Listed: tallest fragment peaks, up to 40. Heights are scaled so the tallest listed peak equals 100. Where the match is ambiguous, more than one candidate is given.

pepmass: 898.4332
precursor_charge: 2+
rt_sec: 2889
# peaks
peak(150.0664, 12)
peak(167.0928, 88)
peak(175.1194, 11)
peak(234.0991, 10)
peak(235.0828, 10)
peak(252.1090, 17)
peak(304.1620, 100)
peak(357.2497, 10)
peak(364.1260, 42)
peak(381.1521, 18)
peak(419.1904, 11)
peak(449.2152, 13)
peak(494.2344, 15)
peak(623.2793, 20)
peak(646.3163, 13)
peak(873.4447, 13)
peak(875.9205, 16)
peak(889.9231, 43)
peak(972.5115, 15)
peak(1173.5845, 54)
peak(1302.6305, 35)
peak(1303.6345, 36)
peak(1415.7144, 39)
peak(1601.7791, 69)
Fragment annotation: 175.1194 [y1], 304.1620 [y2], 419.1904 [y3], 646.3163 [y5], 873.4447 [y7], 972.5115 [y8], 1173.5845 [y10], 1302.6305 [y11], 1415.7144 [y12], 1601.7791 [y14], 252.1090 [b2], 381.1521 [b3], 494.2344 [b4], 623.2793 [b5], 234.0991 [b2-H2O], 167.0928 [a1], 889.9231 [precursor-NH3^2+], 1303.6345 [y11 13C]
Best match: [Carbamidomethyl]-HGEIESNVNLQVDER (confidence 80%); H[Carbamidomethyl]GEIESNVNLQVDER (confidence 5%)
Positional isomers that this scan does not fully resolve.
From protein: Titin (Ttn, A2ASS6)
Protein positions: 9421-9435
Organism: Mus musculus
Observed mass: 1794.852 Da

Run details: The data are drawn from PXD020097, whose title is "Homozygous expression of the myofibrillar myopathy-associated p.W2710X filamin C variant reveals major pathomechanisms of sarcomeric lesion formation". This sample is of Mus musculus origin. Sample conditions: material: soleus muscle fiber sarcoplasm, laser-microdissected; extract: tryptic digest. Proteins were digested with trypsin. What were the spectra measured on? Q Exactive.